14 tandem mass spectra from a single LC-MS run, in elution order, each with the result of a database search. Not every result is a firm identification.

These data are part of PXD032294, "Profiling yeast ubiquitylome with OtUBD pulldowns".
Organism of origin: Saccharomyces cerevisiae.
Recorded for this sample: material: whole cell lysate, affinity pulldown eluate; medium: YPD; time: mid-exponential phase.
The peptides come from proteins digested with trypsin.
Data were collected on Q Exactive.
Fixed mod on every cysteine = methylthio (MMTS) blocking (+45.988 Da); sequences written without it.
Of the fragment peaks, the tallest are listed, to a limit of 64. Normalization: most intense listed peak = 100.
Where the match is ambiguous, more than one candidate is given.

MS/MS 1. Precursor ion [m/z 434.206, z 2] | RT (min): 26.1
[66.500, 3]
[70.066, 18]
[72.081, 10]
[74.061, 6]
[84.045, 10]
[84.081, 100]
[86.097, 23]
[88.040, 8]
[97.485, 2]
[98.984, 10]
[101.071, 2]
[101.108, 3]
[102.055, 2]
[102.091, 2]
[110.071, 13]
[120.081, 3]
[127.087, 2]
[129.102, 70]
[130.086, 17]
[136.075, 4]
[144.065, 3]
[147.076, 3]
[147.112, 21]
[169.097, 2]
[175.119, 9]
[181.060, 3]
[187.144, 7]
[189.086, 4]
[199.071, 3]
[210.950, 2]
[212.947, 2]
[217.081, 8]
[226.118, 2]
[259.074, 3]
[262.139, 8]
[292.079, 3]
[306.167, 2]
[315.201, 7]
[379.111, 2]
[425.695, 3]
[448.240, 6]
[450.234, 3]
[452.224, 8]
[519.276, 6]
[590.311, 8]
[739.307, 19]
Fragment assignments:
84.081 → Imm-K-NH3
129.102 → y1-H2O
147.112 → y1
739.307 → y7
130.086 → y1-NH3
72.081 → Imm-V
262.139 → y2
590.311 → y6
88.040 → Imm-D
448.240 → y4
519.276 → y5
425.695 → parent-NH3 2+
101.108 → a1
292.079 → internal-CAA
379.111 → internal-CAAS
Peptide call: KCAASVDK 0.99

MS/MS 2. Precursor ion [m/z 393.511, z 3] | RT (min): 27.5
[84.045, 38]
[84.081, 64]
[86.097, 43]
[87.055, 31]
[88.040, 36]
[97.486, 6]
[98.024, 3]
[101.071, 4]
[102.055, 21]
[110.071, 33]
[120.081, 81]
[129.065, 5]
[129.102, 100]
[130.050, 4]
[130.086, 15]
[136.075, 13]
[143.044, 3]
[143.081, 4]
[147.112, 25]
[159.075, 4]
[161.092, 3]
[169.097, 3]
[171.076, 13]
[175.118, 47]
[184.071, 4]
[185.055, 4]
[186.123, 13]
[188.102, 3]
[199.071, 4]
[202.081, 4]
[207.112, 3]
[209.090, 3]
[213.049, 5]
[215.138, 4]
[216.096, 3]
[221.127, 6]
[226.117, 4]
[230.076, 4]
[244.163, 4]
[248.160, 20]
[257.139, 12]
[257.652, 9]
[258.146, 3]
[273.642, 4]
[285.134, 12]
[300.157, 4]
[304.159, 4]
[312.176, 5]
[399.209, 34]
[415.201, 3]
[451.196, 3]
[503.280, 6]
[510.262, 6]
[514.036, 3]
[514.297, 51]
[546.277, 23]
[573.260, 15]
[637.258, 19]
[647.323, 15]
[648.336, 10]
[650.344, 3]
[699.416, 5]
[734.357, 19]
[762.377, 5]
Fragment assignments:
120.081 → Imm-F
175.118 → y1
88.040 → Imm-D
399.209 → y3
110.071 → Imm-H
87.055 → a1
546.277 → y4
734.357 → y6
647.323 → y5
312.176 → y2
213.049 → b2-NH3
230.076 → b2
202.081 → a2
273.642 → y4 2+
Peptide call: NDNTSTFSHR 0.99

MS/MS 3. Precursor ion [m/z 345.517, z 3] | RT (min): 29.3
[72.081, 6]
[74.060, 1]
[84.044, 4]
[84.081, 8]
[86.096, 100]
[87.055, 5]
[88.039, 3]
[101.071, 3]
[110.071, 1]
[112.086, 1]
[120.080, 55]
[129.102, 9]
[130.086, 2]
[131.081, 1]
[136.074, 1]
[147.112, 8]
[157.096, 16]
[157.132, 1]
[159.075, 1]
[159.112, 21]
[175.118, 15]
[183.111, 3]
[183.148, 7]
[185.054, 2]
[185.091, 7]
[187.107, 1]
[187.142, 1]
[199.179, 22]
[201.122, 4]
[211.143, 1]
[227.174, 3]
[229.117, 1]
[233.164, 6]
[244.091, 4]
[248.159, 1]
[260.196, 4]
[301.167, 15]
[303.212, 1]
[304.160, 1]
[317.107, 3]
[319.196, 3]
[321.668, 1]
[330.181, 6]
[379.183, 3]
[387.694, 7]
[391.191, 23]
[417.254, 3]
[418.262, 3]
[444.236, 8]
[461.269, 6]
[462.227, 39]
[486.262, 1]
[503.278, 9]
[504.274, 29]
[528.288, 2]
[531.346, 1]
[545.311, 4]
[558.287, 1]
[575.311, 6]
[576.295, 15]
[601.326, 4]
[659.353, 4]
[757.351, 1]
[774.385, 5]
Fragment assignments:
86.096 → Imm-L/I
120.080 → Imm-F
175.118 → y1
444.236 → y7 2+
84.081 → Imm-K-NH3
387.694 → y6 2+
233.164 → a2
330.181 → y5 2+
87.055 → Imm-N
774.385 → y6
659.353 → y5
201.122 → internal-LD-CO
545.311 → y4
84.044 → Imm-Q-NH3
417.254 → y3
101.071 → Imm-Q
88.039 → Imm-D
379.183 → y6-NH3 2+
528.288 → y4-NH3
112.086 → Imm-R-NH3
321.668 → y5-NH3 2+
757.351 → y6-NH3
229.117 → internal-LD
303.212 → y2
Peptide call: FLDNQNKR 0.99

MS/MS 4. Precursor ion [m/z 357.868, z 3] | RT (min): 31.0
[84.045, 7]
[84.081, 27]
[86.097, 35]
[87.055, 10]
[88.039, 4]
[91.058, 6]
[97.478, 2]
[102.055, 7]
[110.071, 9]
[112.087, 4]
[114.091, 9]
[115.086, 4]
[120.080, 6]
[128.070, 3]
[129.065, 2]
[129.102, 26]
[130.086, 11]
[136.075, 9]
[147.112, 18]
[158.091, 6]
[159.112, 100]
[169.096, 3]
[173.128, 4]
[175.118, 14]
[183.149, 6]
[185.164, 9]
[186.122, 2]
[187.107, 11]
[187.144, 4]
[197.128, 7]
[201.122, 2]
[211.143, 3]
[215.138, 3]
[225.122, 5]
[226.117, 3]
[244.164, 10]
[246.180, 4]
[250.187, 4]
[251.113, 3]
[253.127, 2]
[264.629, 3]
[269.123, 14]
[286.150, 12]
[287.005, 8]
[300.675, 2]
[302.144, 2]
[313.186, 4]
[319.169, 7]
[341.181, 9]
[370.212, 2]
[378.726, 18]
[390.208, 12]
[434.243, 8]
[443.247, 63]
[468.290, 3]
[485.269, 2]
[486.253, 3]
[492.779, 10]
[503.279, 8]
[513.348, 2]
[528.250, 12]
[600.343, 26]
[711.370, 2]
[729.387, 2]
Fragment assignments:
159.112 → a2
443.247 → y8 2+
86.097 → Imm-L/I
600.343 → y6
378.726 → y7 2+
175.118 → y1
286.150 → internal-ER
390.208 → y4
187.107 → b2
492.779 → y9 2+
434.243 → y8-H2O 2+
84.045 → Imm-E-H2O
319.169 → y3
102.055 → Imm-E
158.091 → y1-NH3
183.149 → internal-PI-CO
112.087 → Imm-R-NH3
211.143 → internal-PI
169.096 → b2-H2O
370.212 → y7-NH3 2+
302.144 → y3-NH3
300.675 → y6 2+
Peptide call: SVERPIASGR 0.99

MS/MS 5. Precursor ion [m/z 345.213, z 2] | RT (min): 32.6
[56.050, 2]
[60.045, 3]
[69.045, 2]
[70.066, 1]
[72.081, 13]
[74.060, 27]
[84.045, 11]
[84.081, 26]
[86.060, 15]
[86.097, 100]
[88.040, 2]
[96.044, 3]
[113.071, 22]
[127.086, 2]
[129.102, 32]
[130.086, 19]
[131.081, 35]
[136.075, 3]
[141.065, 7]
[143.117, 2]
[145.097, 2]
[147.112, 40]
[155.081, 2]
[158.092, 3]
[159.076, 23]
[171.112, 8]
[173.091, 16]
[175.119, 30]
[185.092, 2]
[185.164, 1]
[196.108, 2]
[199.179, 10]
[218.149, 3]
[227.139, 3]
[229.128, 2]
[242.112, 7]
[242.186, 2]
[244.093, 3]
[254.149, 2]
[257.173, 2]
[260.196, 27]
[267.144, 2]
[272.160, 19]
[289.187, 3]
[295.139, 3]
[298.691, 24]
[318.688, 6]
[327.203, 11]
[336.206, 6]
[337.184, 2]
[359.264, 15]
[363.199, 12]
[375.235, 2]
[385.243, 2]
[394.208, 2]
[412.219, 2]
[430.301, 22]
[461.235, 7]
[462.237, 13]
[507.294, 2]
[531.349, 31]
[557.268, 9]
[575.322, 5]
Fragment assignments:
86.097 → Imm-L/I
147.112 → y1
131.081 → a2
129.102 → y1-H2O
531.349 → y5
260.196 → y2
74.060 → Imm-T
84.081 → Imm-K-NH3
159.076 → b2
430.301 → y4
130.086 → y1-NH3
272.160 → internal-TAV
173.091 → internal-TA
359.264 → y3
72.081 → Imm-V
171.112 → internal-AV
141.065 → b2-H2O
242.112 → b3-H2O
336.206 → parent-H2O 2+
257.173 → y5-H2O 2+
143.117 → internal-AV-CO
145.097 → internal-TA-CO
242.186 → y2-H2O
385.243 → internal-TAVL
412.219 → b5-H2O
155.081 → internal-TA-H2O
254.149 → internal-TAV-H2O
Peptide call: GTTAVLK 0.98

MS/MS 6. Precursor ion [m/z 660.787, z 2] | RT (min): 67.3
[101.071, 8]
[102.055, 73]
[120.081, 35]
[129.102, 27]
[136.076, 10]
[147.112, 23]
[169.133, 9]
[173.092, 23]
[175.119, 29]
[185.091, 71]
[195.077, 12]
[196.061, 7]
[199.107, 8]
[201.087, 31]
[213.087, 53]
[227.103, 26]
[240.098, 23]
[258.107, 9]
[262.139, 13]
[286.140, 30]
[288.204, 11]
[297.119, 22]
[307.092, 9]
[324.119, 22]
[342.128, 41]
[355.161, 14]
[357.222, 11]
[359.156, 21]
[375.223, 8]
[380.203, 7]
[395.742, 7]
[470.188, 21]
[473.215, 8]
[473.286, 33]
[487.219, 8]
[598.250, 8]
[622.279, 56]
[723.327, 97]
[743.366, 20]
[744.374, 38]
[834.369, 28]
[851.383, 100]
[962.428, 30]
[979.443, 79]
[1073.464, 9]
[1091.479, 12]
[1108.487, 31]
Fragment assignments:
851.383 → y7
723.327 → y6
979.443 → y8
102.055 → Imm-E
185.091 → a2
622.279 → y5
213.087 → b2
342.128 → b3
473.286 → y4
1108.487 → y9
175.119 → y1
227.103 → internal-PE
240.098 → internal-EQ-H2O
324.119 → b3-H2O
470.188 → b4
355.161 → internal-PEQ
195.077 → b2-H2O
288.204 → y2
258.107 → internal-EQ
598.250 → b5
101.071 → Imm-Q
199.107 → internal-PE-CO
Peptide call: DPEQQTCGQLR 0.99

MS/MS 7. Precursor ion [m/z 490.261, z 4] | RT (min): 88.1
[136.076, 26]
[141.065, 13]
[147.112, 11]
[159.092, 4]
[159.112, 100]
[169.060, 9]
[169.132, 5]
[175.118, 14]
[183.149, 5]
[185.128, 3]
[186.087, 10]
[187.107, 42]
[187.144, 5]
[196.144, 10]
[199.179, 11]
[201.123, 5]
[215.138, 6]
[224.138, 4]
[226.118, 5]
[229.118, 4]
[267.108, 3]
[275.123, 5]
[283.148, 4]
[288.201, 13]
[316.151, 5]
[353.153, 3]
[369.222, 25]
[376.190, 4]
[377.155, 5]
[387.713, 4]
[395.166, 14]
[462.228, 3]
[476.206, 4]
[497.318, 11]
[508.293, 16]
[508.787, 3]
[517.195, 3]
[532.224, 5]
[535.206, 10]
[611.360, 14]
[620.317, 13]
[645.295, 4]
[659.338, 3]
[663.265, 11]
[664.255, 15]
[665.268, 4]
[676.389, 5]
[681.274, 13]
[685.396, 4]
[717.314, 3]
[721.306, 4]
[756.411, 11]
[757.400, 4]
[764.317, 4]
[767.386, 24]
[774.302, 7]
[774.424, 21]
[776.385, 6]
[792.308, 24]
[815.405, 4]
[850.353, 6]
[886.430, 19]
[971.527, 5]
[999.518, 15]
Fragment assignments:
136.076 → Imm-Y
369.222 → y3
774.424 → y6
611.360 → y5
175.118 → y1
497.318 → y4
186.087 → b2
169.060 → b2-NH3
387.713 → y6 2+
757.400 → y6-NH3
645.295 → internal-PDRFE
Peptide call: ANPDRFEIGAIYNKPPR 0.90

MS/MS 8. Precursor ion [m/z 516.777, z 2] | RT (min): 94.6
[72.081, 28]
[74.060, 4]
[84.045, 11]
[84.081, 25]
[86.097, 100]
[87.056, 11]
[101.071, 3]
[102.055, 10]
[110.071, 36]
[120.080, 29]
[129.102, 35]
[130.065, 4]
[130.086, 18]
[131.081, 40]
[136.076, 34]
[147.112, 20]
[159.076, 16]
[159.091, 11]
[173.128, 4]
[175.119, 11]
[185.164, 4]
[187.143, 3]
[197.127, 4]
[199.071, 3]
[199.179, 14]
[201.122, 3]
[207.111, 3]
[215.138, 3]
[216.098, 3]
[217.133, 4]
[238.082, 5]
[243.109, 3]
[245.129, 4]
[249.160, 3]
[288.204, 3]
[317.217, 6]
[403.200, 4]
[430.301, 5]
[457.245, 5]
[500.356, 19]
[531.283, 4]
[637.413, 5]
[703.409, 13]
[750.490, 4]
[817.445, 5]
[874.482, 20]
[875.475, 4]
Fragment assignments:
86.097 → Imm-L/I
131.081 → a2
129.102 → y1-H2O
84.081 → Imm-K-NH3
147.112 → y1
874.482 → y8
130.086 → y1-NH3
159.076 → b2
703.409 → y6
159.091 → Imm-W
87.056 → Imm-N
317.217 → y3
817.445 → y7
430.301 → y4
173.128 → internal-SL-CO
216.098 → b3
201.122 → internal-SL
243.109 → internal-AGN
Peptide call: SAGNWSLGLK 0.99

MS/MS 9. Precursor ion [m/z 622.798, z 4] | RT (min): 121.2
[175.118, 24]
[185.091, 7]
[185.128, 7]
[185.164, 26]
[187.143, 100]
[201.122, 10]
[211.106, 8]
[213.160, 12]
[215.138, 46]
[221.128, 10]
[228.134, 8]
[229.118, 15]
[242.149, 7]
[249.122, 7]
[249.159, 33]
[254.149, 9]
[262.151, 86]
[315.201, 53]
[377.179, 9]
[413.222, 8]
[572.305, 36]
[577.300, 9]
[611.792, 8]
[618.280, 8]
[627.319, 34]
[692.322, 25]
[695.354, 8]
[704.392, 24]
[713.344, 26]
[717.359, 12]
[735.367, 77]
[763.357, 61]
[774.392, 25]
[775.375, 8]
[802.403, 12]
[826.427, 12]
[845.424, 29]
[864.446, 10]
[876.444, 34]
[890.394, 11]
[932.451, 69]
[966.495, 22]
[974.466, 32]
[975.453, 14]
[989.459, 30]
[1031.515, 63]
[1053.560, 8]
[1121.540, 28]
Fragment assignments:
262.151 → y2
735.367 → b7
763.357 → y13 2+
315.201 → b3
572.305 → b6
627.319 → y5
974.466 → y8
845.424 → y7
1121.540 → y9
774.392 → y6
175.118 → y1
229.118 → internal-VE
717.359 → b7-H2O
201.122 → internal-VE-CO
221.128 → internal-TF-CO
377.179 → y3
611.792 → y10 2+
211.106 → internal-VE-H2O
249.122 → internal-TF
Peptide call: KSVEGAYIDDSTTFEAFHLDSR 0.99

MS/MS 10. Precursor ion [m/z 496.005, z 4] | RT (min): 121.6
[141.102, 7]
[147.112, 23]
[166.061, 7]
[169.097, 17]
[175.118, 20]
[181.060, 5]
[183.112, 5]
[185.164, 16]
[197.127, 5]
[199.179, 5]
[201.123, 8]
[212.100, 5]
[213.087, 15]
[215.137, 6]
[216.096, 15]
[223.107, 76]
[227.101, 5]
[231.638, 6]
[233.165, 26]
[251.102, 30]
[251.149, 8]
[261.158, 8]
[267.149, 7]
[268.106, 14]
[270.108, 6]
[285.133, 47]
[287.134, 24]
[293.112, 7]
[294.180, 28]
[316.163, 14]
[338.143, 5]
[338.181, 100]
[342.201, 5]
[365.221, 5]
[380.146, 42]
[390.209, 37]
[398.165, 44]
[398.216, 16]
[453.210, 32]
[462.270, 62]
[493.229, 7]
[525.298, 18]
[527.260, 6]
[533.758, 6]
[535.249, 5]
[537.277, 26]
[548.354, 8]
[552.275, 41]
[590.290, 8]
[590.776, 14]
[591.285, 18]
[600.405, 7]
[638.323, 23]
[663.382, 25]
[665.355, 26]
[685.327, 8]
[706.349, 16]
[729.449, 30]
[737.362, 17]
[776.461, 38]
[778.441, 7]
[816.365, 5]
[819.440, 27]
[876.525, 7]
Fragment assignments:
462.270 → y4
285.133 → b2
294.180 → y2
147.112 → y1
398.216 → b3
590.776 → b10 2+
685.327 → b6
527.260 → b4
231.638 → y4 2+
533.758 → b9 2+
816.365 → b7
183.112 → y3 2+
Peptide call: FHLESAMIHNPEIPAFK 0.99

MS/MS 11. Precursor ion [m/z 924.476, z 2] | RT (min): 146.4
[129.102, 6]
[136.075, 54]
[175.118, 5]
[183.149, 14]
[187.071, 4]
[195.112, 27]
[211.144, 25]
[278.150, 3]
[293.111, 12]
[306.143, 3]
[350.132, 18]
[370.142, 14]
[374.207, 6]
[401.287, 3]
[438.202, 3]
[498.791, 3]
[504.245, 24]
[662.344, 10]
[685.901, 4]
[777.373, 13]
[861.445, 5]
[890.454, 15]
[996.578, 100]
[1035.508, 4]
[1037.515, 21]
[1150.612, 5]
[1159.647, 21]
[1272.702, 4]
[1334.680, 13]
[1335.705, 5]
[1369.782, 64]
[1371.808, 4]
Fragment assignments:
996.578 → y8
1369.782 → y11
136.075 → Imm-Y
211.144 → internal-PL
1159.647 → y9
350.132 → b3
183.149 → internal-PL-CO
293.111 → internal-YE
374.207 → internal-PLY
175.118 → y1
187.071 → b2
498.791 → y8 2+
401.287 → y3
Peptide call: DAYEPLYPQQLEILR 0.99

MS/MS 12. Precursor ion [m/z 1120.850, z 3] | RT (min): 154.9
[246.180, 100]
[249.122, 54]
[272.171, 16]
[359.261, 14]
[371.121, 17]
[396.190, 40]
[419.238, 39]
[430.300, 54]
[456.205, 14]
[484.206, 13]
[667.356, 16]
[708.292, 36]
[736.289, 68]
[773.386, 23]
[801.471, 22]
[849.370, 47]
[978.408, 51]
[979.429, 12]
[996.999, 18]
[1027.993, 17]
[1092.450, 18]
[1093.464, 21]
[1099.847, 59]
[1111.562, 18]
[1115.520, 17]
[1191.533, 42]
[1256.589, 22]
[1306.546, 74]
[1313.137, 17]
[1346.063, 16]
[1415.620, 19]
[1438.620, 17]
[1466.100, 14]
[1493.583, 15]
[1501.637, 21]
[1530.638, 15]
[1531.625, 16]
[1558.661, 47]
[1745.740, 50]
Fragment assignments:
246.180 → y2
1306.546 → b12
736.289 → b7
430.300 → y4
978.408 → b9
849.370 → b8
1191.533 → b11
708.292 → a7
1256.589 → y22 2+
801.471 → y7
1501.637 → b27 2+
1092.450 → b10
1027.993 → y18 2+
371.121 → b4
1313.137 → y23 2+
667.356 → y11 2+
1466.100 → b26 2+
359.261 → y3
456.205 → a5
484.206 → b5
Peptide call: (pyro)-QGSDIDHLENVDMGAM(ox)ISDNRFDELEALVK 0.50; or (pyro)-QGSDIDHLENVDM(ox)GAMISDNRFDELEALVK 0.35

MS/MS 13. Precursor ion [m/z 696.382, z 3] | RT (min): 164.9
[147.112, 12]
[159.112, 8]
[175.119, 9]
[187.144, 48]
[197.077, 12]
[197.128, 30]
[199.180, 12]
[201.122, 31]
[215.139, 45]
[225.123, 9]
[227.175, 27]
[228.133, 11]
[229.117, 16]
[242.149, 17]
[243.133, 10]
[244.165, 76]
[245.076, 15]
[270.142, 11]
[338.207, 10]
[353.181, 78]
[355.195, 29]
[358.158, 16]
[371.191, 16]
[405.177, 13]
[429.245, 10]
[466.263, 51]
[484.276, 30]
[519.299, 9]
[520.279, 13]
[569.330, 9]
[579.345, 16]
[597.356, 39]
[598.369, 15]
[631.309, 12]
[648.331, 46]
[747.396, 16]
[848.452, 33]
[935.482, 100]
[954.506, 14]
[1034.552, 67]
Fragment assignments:
935.482 → y8
353.181 → b3-H2O
244.165 → y2
1034.552 → y9
466.263 → b4-H2O
648.331 → y5
215.139 → a2
597.356 → b5
848.452 → y7
201.122 → internal-TV
484.276 → b4
355.195 → y3-H2O
227.175 → internal-LL
242.149 → internal-IQ
229.117 → internal-LD
747.396 → y6
358.158 → internal-LDE
579.345 → b5-H2O
371.191 → b3
245.076 → internal-DE
954.506 → b8
520.279 → y4
405.177 → internal-QFE
199.180 → internal-LL-CO
631.309 → y5-NH3
147.112 → y1
228.133 → internal-VQ
243.133 → b2
225.123 → b2-H2O
Peptide call: EIQLLLDEVVSTVQFEPK 0.99

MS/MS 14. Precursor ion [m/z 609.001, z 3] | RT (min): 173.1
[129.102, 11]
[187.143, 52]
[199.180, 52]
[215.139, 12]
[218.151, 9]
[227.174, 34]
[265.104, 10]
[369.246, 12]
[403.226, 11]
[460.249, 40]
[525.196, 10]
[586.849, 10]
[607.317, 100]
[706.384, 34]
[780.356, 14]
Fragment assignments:
607.317 → y6
199.180 → a2
460.249 → y5
227.174 → b2
706.384 → y7
369.246 → internal-ILAA
129.102 → y1-H2O
403.226 → y4
525.196 → internal-DFFD
218.151 → y2
Peptide call: LILAADFFDIVFGGQAK 0.90